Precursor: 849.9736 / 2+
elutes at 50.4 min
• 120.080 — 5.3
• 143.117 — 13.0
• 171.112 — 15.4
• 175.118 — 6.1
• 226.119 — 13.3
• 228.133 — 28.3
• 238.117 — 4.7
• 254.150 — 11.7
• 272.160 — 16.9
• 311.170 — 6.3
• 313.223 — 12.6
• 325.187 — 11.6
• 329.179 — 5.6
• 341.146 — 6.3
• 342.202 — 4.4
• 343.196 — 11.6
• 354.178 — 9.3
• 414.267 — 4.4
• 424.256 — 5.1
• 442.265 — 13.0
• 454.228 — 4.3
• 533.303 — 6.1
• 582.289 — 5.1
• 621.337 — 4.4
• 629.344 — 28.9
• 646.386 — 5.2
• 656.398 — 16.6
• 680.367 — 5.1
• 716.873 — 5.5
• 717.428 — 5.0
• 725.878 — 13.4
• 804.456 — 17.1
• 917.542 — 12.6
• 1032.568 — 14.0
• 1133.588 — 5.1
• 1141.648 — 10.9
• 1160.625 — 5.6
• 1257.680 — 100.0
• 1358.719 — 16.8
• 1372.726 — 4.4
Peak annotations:
* 143.12 = a(2)
* 171.11 = b(2)
* 175.12 = y(1)
* 226.12 = internal PQ
* 228.13 = b(3)
* 254.15 = internal GLT-18
* 272.16 = internal GLT
* 341.15 = internal PQD
* 343.20 = internal ALTG
* 414.27 = a(5)
* 424.26 = b(5)-18
* 442.27 = b(5)
* 454.23 = internal PQDL
* 533.30 = y(5)
* 629.34 = y(12)(2+)
* 646.39 = y(6)
* 717.43 = y(7)
* 804.46 = y(8)
* 917.54 = y(9)
* 1032.57 = y(10)
* 1160.63 = y(11)
* 1257.68 = y(12)
* 1358.72 = y(13)
Match: AVGLTPQDLSALTGVTR (confidence 0.99)
Mods: none
Molecular formula: C73H127N21O25
Mass error: +0.9 ppm
Intensity explained: 73%
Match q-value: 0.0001
Organism: Toxoplasma gondii
Measured neutral mass: 1697.933 Da
Stretches of unproven order: A1-V2, T13-T16

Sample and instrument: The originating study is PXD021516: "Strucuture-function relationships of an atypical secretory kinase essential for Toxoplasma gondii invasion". The sample material stems from Toxoplasma gondii GT1. Peptides were produced with trypsin as the protease. The measurements were made on Q Exactive Plus.